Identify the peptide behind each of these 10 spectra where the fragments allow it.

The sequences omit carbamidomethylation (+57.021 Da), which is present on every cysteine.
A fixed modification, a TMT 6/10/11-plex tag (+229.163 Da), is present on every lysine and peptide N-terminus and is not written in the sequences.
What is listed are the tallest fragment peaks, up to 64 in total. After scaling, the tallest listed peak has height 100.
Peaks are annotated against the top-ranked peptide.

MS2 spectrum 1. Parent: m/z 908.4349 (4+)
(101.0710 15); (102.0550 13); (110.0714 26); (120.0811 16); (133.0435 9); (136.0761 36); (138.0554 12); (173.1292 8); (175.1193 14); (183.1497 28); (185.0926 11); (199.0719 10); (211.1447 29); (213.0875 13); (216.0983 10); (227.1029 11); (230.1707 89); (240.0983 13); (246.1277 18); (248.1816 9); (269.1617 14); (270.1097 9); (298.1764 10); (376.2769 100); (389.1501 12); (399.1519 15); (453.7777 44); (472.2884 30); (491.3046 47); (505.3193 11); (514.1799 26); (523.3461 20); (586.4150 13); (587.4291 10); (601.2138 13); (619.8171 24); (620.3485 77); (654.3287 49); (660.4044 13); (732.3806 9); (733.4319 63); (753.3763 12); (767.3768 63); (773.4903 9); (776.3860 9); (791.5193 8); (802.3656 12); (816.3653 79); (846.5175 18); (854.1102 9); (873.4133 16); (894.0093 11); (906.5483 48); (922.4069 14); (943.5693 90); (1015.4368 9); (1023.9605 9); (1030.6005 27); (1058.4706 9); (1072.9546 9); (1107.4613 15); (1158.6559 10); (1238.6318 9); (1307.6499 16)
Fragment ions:
y1 +K 376.2769
y2 +D 491.3046
y3 +E 620.3485
y4 +L 733.4319
y5 +L 846.5175
y6 +P 943.5693
y6(2+) 472.2884
y7 +S 1030.6005
y8 +Q 1158.6559
b1 +K 587.4291
b3 +GF 791.5193
b16-17(2+) 1107.4613
int. PDG 270.1097
int. SPL 298.1764
int. EPDG 399.1519
int. PDGED 514.1799
int. PDGEDS 601.2138
Q immonium 101.0710
E immonium 102.0550
F immonium 120.0811
C(cam) immonium 133.0435
cleaved tag 230.1707
Likeliest peptide: KGFNGCDS(+79.97)PEPDGEDSLEQSPLLEDK (confidence 0.80); else KGFNGCDSPEPDGEDS(+79.97)LEQSPLLEDK (confidence 0.05)
Positional isomers that this scan does not fully resolve.
From protein: Myocyte-specific enhancer factor 2D (Mef2d, O89038)

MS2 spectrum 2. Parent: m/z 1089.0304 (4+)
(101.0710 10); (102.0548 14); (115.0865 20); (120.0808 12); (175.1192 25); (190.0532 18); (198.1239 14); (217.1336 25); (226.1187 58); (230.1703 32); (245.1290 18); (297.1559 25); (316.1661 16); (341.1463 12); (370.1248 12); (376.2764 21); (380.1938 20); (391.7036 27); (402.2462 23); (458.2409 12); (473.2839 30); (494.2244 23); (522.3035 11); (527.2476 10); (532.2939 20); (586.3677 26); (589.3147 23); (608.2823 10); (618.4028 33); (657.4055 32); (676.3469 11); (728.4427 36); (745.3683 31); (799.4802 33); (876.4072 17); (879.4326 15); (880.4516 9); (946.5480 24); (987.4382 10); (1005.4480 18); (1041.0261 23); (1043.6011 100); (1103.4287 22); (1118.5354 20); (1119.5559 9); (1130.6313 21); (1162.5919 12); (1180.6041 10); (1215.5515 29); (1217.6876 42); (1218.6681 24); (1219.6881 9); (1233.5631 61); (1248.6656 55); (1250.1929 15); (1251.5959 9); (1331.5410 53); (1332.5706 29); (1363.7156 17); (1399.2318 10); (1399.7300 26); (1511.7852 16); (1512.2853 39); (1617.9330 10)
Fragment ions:
y1 +R 175.1192
y4 +GAV 402.2462
y5 +A 473.2839
y6 +I 586.3677
y7 +A 657.4055
y8 +A 728.4427
y9 +A 799.4802
y10 +F 946.5480
y11 +P 1043.6011
y11(2+) 522.3035
y12 +S 1130.6313
y25(2+) 1248.6656
y27(2+) +TE 1363.7156
y28(2+) +A 1399.2318
y30(2+) +PQ 1511.7852
b3 +SSQ 532.2939
b4 +G 589.3147
b5 +S 676.3469
b8 +S(+79.97)ME 1103.4287
b10 +ID 1331.5410
b6-98 745.3683
b7-98 876.4072
b8-98 1005.4480
b9-98 1118.5354
b10-98 1233.5631
int. PQ-28 198.1239
int. PF-28 217.1336
int. PQ 226.1187
int. PF 245.1290
int. PQA 297.1559
int. PFA 316.1661
int. DPQ 341.1463
int. PFAAA 458.2409
int. PQATE 527.2476
Q immonium 101.0710
E immonium 102.0548
F immonium 120.0808
cleaved tag 230.1703
y28(2+)+i 1399.7300
y30(2+)+i 1512.2853
Likeliest peptide: SSQGSS(+79.97)MEIDPQATEPGQLRPDDSLTVSSPFAAAIAGAVR (confidence 0.95)
Share of listed intensity explained: 71%

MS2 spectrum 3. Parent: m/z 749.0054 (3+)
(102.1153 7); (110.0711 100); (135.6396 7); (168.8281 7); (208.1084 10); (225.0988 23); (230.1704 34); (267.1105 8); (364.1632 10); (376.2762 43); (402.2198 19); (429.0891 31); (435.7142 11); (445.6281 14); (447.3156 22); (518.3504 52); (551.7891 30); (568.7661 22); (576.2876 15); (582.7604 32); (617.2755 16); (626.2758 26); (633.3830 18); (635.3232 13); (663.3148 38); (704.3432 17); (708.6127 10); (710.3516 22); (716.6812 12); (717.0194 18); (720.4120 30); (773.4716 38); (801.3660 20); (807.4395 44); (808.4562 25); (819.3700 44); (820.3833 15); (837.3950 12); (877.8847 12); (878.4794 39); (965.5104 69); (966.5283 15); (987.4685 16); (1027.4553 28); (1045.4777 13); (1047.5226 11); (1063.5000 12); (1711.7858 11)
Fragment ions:
y1 +K 376.2762
y2 +A 447.3156
y3 +A 518.3504
y4 +D 633.3830
y5 +S 720.4120
y6 +S 807.4395
y7 +A 878.4794
y8 +S 965.5104
y9(2+) +H 551.7891
b2 +GD 402.2198
b4 +SS 576.2876
b5 +S 663.3148
b7-98 819.3700
a5 635.3232
int. HS 225.0988
int. EH 267.1105
int. PEH 364.1632
H immonium 110.0711
cleaved tag 230.1704
Likeliest peptide: GDSSSSS(+79.97)PEHSASSDAAK (confidence 0.75); else GDSSSS(+79.97)SPEHSASSDAAK (confidence 0.20)
Positional isomers that this scan does not fully resolve.
From protein: ubiquitinyl hydrolase 1 (Usp36, A0A0G2K033)

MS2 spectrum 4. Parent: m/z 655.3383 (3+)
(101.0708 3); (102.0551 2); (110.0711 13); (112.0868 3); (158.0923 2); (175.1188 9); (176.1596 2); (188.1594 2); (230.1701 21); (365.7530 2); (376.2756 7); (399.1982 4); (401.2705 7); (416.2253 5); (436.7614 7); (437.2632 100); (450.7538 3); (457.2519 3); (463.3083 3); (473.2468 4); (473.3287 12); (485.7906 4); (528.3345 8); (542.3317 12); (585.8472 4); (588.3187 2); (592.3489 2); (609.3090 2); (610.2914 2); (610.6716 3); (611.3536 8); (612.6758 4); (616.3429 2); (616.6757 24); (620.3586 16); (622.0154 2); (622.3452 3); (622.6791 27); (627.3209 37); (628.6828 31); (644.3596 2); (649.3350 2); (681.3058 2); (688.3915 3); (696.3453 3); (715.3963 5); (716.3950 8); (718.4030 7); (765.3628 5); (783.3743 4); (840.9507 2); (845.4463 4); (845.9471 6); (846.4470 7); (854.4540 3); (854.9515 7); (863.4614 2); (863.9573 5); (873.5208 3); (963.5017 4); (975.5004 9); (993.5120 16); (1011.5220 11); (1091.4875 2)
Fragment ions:
y1 +R 175.1188
y4 +PGS 416.2253
y5 +G 473.2468
y7 +PG 627.3209
y11 1091.4875
b4 873.5208
b4(2+) 437.2632
b5(2+) +P 485.7906
b6(2+) +L 542.3317
b7(2+) +S 585.8472
y1-17 158.0923
y4-17 399.1982
y7-18 609.3090
y7-17 610.2914
y8-98 696.3453
y9-98 783.3743
y11-98 993.5120
b8-98(2+) 620.3586
precursor-98(3+) 622.6791
precursor-18(3+) 649.3350
R-17 immonium 112.0868
cleaved tag 230.1701
Likeliest peptide: GNKDPLSS(+79.97)PGGPGSR (confidence 0.98)
Share of listed intensity explained: 53%

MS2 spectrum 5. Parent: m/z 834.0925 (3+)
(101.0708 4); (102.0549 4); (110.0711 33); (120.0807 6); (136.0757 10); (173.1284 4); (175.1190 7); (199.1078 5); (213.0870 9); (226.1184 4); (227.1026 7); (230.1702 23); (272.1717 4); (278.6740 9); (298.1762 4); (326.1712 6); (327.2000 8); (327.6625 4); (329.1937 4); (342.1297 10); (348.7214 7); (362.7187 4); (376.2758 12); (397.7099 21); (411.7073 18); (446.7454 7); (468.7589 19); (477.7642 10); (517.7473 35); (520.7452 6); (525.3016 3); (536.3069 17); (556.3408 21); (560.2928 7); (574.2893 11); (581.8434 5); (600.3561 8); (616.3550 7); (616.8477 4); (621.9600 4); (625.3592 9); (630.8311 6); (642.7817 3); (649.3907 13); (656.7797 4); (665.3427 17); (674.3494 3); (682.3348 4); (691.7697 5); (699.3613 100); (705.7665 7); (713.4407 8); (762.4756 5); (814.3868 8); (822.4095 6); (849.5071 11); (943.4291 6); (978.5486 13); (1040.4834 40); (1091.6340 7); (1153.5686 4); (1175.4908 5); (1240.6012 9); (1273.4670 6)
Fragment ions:
y1 +R 175.1190
y2 +P 272.1717
y3 +G 329.1937
y6 +PCL 699.3613
y7 +D 814.3868
y8 +E 943.4291
y9 +P 1040.4834
y9(2+) 520.7452
y10 +L 1153.5686
y11 +S 1240.6012
b3(2+) +RTS(+79.97) 327.6625
b5 +PA 822.4095
b5(2+) 411.7073
b7(2+) +PD 517.7473
b8(2+) +I 574.2893
b9(2+) +L 630.8311
b10(2+) +S 674.3494
y6-17 682.3348
b3-98 556.3408
b3-98(2+) 278.6740
b4-98(2+) 327.2000
b5-98(2+) 362.7187
b7-98(2+) 468.7589
b8-98(2+) 525.3016
b9-98(2+) 581.8434
b10-98(2+) 625.3592
b10-18(2+) 665.3427
int. PE-28 199.1078
int. PD 213.0870
int. PE 227.1026
int. SLP 298.1762
int. PDI 326.1712
int. PED 342.1297
E immonium 102.0549
cleaved tag 230.1702
Likeliest peptide: RTS(+79.97)PAPDILSLPEDPCLGPR (confidence 0.85); else RT(+79.97)SPAPDILSLPEDPCLGPR (confidence 0.15)
Positional isomers that this scan does not fully resolve.
Share of listed intensity explained: 64%

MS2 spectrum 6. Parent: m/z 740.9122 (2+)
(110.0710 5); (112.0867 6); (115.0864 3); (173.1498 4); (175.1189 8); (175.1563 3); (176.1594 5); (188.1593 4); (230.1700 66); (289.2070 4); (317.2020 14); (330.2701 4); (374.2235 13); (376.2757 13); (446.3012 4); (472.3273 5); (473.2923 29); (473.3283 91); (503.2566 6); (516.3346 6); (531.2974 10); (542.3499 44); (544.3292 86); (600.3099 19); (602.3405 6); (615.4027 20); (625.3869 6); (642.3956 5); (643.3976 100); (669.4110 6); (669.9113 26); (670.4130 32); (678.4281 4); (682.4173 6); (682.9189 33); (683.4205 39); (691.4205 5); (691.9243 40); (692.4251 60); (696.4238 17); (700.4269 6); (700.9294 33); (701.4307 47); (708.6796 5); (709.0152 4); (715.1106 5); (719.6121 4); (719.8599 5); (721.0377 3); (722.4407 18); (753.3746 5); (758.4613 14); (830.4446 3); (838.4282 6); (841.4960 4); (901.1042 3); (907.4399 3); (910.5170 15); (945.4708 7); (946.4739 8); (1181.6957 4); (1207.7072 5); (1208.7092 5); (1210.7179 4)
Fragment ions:
y1 +K 376.2757
y2 +P 473.3283
y5 +PTS(+79.97) 838.4282
b1 +S 317.2020
b2 +G 374.2235
b3 +V 473.2923
b4 +A 544.3292
b5 +V 643.3976
b7 +PT 841.4960
y3-98 542.3499
b5-18 625.3869
b6-18 722.4407
b8-98 910.5170
a1 289.2070
a4 516.3346
a5 615.4027
precursor-98(2+) 691.9243
cleaved tag 230.1700
precursor-98(2+)+i 692.4251
Likeliest peptide: SGVAVPTS(+79.97)PK (confidence 0.99)
Share of listed intensity explained: 59%; From protein: Programmed cell death protein 4 (Pdcd4, Q9JID1)

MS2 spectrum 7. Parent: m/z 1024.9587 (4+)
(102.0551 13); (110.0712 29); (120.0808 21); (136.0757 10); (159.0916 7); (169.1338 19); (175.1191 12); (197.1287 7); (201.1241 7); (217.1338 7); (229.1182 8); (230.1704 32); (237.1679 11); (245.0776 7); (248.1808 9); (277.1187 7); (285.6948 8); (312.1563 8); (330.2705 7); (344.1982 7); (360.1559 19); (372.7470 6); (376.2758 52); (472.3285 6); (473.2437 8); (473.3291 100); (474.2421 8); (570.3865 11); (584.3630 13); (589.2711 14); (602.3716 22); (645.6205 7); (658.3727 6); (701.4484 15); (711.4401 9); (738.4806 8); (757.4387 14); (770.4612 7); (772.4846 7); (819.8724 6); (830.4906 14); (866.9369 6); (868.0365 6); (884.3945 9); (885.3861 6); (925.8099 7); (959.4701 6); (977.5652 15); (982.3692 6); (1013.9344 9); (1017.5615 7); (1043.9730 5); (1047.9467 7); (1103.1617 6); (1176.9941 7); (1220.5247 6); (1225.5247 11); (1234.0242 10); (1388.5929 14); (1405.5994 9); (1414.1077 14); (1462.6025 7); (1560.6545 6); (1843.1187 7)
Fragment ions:
y1 +K 376.2758
y2 +P 473.3291
y2(2+) 237.1679
y3 +E 602.3716
y4 +V 701.4484
y5 +E 830.4906
y6 +F 977.5652
b2 +ED 474.2421
b3 +D 589.2711
b10 1388.5929
b12(2+) +HL 819.8724
b13(2+) +E 884.3945
b24(2+) 1462.6025
b26(2+) +PV 1560.6545
y3-18 584.3630
b16-98(2+) 1047.9467
b19-98(2+) 1176.9941
b21-98(2+) 1234.0242
int. PV-28 169.1338
int. PV 197.1287
int. FE 277.1187
int. DPV 312.1563
int. PVF 344.1982
int. PVFE 473.2437
E immonium 102.0551
H immonium 110.0712
F immonium 120.0808
cleaved tag 230.1704
Likeliest peptide: EDDSFSDSFEHLEEES(+79.97)NGSGGPFDPVFEVEPK (confidence 0.70); else EDDSFSDSFEHLEEESNGS(+79.97)GGPFDPVFEVEPK (confidence 0.10); else EDDS(+79.97)FSDSFEHLEEESNGSGGPFDPVFEVEPK (confidence 0.05)
Positional isomers that this scan does not fully resolve.
From protein: Activity-dependent neuroprotector homeobox protein (Adnp, Q9JKL8)

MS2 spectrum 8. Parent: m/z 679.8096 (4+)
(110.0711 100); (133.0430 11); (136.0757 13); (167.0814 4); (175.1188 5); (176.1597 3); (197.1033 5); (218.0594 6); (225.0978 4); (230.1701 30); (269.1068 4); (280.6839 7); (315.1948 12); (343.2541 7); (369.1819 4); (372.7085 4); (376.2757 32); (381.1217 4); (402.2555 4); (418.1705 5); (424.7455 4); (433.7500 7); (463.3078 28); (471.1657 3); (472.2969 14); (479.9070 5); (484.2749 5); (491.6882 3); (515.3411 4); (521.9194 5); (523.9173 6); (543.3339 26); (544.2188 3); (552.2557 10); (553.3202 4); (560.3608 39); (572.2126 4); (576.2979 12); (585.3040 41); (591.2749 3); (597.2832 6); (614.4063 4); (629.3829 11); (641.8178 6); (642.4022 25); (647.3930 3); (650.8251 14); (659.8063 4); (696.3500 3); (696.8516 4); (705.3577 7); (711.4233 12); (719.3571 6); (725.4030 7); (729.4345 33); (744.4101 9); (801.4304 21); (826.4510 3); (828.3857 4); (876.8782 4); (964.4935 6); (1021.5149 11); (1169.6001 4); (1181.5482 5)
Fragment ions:
y1 +K 376.2757
y2 +S 463.3078
y3 +P 560.3608
y3(2+) 280.6839
b1 +L 343.2541
b2 +E 472.2969
b3 +A 543.3339
b4 +V 642.4022
b5 +S 729.4345
b6(2+) +H 433.7500
b7(2+) +T 484.2749
b9 +SD 1169.6001
b9(2+) 585.3040
b10(2+) +M 650.8251
b11(2+) +H 719.3571
b11(3+) 479.9070
b13(3+) +CG 552.2557
y4-98 629.3829
y4-98(2+) 315.1948
y5-98 744.4101
y5-98(2+) 372.7085
y6-98 801.4304
y7-98 964.4935
y8-98 1021.5149
y9-98 1181.5482
y9-98(2+) 591.2749
y10-98(2+) 659.8063
y14-98(2+) 876.8782
b5-18 711.4233
b6-18(2+) 424.7455
b9-18(2+) 576.2979
b10-18(2+) 641.8178
a3 515.3411
a4 614.4063
int. SH-28 197.1033
int. CG 218.0594
int. SH 225.0978
int. MH 269.1068
int. CGY 381.1217
int. SDMH 471.1657
H immonium 110.0711
C(cam) immonium 133.0430
Y immonium 136.0757
cleaved tag 230.1701
Likeliest peptide: LEAVSHTSDMHCGYGDS(+79.97)PSK (confidence 0.99)
Share of listed intensity explained: 87%; From protein: Adenylyl cyclase-associated protein 1 (Cap1, Q08163)

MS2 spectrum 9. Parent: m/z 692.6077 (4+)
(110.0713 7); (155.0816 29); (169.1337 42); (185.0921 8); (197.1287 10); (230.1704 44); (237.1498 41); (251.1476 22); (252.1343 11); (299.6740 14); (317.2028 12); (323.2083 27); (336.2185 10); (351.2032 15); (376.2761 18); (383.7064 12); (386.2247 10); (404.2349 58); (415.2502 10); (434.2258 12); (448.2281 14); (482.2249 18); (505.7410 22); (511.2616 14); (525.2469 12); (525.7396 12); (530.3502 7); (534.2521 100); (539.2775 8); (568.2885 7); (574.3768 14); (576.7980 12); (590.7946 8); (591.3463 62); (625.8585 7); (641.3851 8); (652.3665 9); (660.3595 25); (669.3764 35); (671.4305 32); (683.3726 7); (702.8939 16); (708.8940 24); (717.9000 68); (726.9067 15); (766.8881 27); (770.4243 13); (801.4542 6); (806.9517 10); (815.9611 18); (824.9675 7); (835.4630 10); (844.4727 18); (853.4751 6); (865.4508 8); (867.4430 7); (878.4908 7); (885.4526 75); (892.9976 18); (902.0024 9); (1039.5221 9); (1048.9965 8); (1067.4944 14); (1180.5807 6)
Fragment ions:
y1 +K 376.2761
y3 +PT 574.3768
y4 +P 671.4305
y4(2+) 336.2185
y8(2+) 591.3463
y11(2+) +PSS(+79.97) 766.8881
b1 +S 317.2028
b2 +S 404.2349
b5 +PPA 669.3764
b6 +T 770.4243
b7 +D 885.4526
b9 +PG 1039.5221
b18(2+) 1048.9965
y9-98(2+) 625.8585
y11-98(2+) 717.9000
y13-98(2+) 815.9611
y14-98(2+) 844.4727
y15-98(2+) 892.9976
b2-18 386.2247
b7-18 867.4430
a5 641.3851
int. PG 155.0816
int. PV-28 169.1337
int. SP 185.0921
int. PV 197.1287
int. PGP 252.1343
int. PGPV 351.2032
int. PPATD 482.2249
int. PRQE 511.2616
cleaved tag 230.1704
Likeliest peptide: SSPPATDPGPVPSS(+79.97)PRQEPPTK (confidence 0.98)
Share of listed intensity explained: 58%; From protein: UBX domain-containing protein 1 (Ubxn1, Q499N6)

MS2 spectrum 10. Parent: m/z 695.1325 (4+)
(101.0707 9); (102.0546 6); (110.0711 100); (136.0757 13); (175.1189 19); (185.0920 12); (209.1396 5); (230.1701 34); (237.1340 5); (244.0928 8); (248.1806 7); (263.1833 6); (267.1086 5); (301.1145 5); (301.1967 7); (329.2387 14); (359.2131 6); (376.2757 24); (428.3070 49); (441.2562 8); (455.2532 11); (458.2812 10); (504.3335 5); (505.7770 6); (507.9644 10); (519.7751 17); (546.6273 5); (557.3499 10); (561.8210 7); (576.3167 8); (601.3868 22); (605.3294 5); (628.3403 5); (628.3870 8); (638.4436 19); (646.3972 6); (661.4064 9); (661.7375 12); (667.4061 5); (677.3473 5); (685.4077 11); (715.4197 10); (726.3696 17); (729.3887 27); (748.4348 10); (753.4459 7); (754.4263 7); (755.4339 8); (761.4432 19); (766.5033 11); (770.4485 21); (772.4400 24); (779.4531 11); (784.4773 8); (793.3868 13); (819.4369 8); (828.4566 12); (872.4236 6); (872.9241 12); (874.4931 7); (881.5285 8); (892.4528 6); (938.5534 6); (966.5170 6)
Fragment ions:
y1 +K 376.2757
y2 +Q 504.3335
y3 +P 601.3868
y3(2+) 301.1967
y10(2+) 819.4369
y10(3+) 546.6273
b1 +V 329.2387
b2 +V 428.3070
b4 +PL 638.4436
b6 +GA 766.5033
b7 +D 881.5285
b8 +G 938.5534
y10-98(2+) 770.4485
int. GAD 244.0928
int. GADG 301.1145
Q immonium 101.0707
E immonium 102.0546
cleaved tag 230.1701
Likeliest peptide: VVPLGADGTTPGKEQTS(+79.97)PQK (confidence 0.80); else VVPLGADGTTPGKEQT(+79.97)SPQK (confidence 0.10); else VVPLGADGTT(+79.97)PGKEQTSPQK (confidence 0.10)
Positional isomers that this scan does not fully resolve.

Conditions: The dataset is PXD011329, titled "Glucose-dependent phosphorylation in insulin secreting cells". Source organism: Rattus norvegicus. The proteins had been digested by trypsin. Spectrometer: LTQ Orbitrap Elite.